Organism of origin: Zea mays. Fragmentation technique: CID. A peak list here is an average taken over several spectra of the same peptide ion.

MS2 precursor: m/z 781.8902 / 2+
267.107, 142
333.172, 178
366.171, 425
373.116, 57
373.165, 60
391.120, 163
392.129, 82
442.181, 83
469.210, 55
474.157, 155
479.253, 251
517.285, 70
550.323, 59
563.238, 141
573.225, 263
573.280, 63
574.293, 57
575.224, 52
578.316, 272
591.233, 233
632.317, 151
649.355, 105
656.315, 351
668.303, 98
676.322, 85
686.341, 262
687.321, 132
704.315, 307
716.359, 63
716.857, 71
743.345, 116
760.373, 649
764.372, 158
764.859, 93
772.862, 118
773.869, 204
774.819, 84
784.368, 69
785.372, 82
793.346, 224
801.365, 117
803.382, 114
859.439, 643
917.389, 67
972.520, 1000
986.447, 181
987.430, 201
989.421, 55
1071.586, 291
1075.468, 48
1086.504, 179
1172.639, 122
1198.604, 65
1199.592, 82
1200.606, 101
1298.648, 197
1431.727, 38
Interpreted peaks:
333.172	y3
517.285	y5
632.317	y6
760.373	y7
859.439	y8
972.520	y9
1071.586	y10
1172.639	y11
1431.727	y14
716.359	y14^2
391.120	b4
591.233	b6
704.315	b7
803.382	b8
743.345	y7-NH3
578.316	y11-NH3^2
373.116	b4-H2O
474.157	b5-H2O
573.225	b6-H2O
785.372	b8-H2O
563.238	a6
676.322	a7
772.862	parent-H2O^2
373.165	internal GDTV
392.129	b4 M+1
716.857	y14^2 M+1
Best candidate: MSGDTVLVQDAIGEK - firm
Chemical formula: C65H111N17O25S; Matched intensity: 56%; Backbone bonds with an ion: 9 of 14; Order taken from the database: S2-D4, A11-I12, G13-K15